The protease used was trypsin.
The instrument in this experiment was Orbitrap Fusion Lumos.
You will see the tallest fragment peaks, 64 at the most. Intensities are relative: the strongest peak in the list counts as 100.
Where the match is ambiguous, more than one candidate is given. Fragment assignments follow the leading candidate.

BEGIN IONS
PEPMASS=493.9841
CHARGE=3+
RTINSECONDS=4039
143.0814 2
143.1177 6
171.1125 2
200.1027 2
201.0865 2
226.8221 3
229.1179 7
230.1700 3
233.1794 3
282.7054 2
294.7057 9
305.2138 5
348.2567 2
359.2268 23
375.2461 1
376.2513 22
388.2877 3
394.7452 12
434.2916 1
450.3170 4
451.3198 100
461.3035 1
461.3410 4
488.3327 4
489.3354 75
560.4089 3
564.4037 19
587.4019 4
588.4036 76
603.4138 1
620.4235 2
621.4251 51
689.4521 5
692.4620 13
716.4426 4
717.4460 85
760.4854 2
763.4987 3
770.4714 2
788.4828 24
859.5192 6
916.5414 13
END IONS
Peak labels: 143.08 -> AA internal, 143.12 -> GL-CO internal, 171.11 -> GL internal, 200.10 -> AAG internal, 201.09 -> EA internal, 229.12 -> VE internal, 282.71 -> y2^2, 305.21 -> tag ion, 348.26 -> a1, 376.25 -> b1, 434.29 -> y1-NH3, 451.32 -> y1, 461.34 -> a2, 489.34 -> b2, 560.41 -> a3, 564.40 -> y2, 588.40 -> b3, 603.41 -> y3-H2O, 621.43 -> y3, 689.45 -> a4, 692.46 -> y4, 717.45 -> b4, 760.49 -> a5, 763.50 -> y5, 770.47 -> b5-H2O, 788.48 -> b5, 859.52 -> b6, 916.54 -> b7
Candidate: [TMTpro]-AIVEAAGLK[TMTpro] [0.99]
Formula: C55[13C]14H120N12[15N]4O18 | Monoisotopic mass: 1478.9318 Da | Precursor mass error: -0.9 ppm | Intensity explained: 88% | Bond coverage: 8 of 8 | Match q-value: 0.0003 | Measured neutral mass: 1478.930 Da